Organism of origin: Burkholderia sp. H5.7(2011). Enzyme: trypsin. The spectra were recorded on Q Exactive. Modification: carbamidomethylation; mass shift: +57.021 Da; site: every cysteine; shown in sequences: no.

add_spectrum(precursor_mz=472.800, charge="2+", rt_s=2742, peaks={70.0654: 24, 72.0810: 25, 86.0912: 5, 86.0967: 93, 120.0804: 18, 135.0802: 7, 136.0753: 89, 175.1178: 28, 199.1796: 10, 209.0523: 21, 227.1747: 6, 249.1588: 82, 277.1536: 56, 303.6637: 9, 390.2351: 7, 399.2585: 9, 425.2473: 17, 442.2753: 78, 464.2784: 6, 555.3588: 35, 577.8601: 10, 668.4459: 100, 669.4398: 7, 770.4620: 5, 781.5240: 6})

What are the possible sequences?
* YLIIPGLR [0.99]

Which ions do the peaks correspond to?
mz,ion
175.1178,y1
442.2753,y4
555.3588,y5
668.4459,y6
781.5240,y7
277.1536,b2
390.2351,b3
425.2473,y4-NH3
249.1588,a2
464.2784,precursor-NH3^2+
199.1796,int. LI-CO
227.1747,int. LI
70.0654,imm(P)
86.0967,imm(L/I)
136.0753,imm(Y)

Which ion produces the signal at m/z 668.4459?
It is y6 at m/z 668.4459: the last 6 residues (IIPGLR), charge 1+.

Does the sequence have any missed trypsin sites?
The peptide contains none.

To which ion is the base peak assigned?
m/z 668.4459 is assigned as y6, that is, the last 6 residues (IIPGLR), charge 1+.

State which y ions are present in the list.
y1, y4, y5, y6 and y7.